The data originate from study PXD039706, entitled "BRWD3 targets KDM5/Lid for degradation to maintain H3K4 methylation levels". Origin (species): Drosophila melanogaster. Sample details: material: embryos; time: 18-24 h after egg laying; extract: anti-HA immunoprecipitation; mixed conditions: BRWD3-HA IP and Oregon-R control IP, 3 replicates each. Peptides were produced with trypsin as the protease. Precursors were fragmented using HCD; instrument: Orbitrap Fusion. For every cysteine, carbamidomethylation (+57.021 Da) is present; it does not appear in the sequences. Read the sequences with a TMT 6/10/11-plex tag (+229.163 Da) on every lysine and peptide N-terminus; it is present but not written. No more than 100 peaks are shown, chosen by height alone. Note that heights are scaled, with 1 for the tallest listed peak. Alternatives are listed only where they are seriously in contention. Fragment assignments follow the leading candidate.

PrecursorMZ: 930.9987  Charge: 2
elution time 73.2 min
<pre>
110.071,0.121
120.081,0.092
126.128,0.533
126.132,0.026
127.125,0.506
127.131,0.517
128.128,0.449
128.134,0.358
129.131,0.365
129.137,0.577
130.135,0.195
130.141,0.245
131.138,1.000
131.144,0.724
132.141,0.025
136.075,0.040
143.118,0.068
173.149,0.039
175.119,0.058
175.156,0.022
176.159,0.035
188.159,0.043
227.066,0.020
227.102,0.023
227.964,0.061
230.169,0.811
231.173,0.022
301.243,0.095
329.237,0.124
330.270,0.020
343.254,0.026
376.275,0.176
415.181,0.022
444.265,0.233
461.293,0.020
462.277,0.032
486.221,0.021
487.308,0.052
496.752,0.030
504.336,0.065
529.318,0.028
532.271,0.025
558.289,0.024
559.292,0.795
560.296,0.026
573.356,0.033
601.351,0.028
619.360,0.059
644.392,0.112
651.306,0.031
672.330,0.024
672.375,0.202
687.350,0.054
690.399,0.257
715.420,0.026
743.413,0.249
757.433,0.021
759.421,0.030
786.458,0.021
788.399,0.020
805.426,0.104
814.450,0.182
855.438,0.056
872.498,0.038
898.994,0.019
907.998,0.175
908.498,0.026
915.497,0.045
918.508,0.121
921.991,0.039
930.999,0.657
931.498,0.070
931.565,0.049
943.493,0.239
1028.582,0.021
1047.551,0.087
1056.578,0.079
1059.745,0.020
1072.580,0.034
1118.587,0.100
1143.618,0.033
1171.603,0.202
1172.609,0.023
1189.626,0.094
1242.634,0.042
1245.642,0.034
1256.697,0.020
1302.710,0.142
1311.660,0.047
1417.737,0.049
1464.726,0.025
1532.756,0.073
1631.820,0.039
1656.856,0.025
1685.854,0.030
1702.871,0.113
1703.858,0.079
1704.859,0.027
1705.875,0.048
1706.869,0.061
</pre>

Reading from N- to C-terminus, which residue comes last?
K, that is, lysine.

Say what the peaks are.
376.28 is y1 | 504.34 is y2 | 619.36 is y3 | 690.40 is y4 | 805.43 is y5 | 918.51 is y6 | 1047.55 is y7 | 1118.59 is y8 | 1189.63 is y9 | 1302.71 is y10 | 1417.74 is y11 | 1532.76 is y12 | 329.24 is b1 | 444.27 is b2 | 559.29 is b3 | 672.38 is b4 | 743.41 is b5 | 814.45 is b6 | 943.49 is b7 | 1056.58 is b8 | 1171.60 is b9 | 1242.63 is b10 | 487.31 is y2-NH3 | 601.35 is y3-H2O | 788.40 is y5-NH3 | 301.24 is a1 | 715.42 is a5 | 786.46 is a6 | 915.50 is a7 | 1028.58 is a8 | 921.99 is prec-H2O^2 | 931.00 is prec^2 | 415.18 is internal DDLA | 230.17 is tag ion | 126.13 is reporter | 126.13 is reporter | 127.13 is reporter | 127.13 is reporter | 128.13 is reporter | 128.13 is reporter | 129.13 is reporter | 129.14 is reporter | 130.14 is reporter | 130.14 is reporter | 131.14 is reporter | 131.14 is reporter | 132.14 is reporter iso1 | 231.17 is tag ion iso1 | 560.30 is b3 iso1 | 931.50 is prec^2 iso1 | 1172.61 is b9 iso1

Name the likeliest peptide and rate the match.
VDDLAAELDAS[Formyl]QK, 0.90

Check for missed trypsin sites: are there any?
No missed cleavages.

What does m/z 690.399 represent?
That peak, m/z 690.399, is y4: the last 4 residues (ASQK), charge 1+.

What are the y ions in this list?
y1, y2, y3, y4, y5, y6, y7, y8, y9, y10, y11 and y12.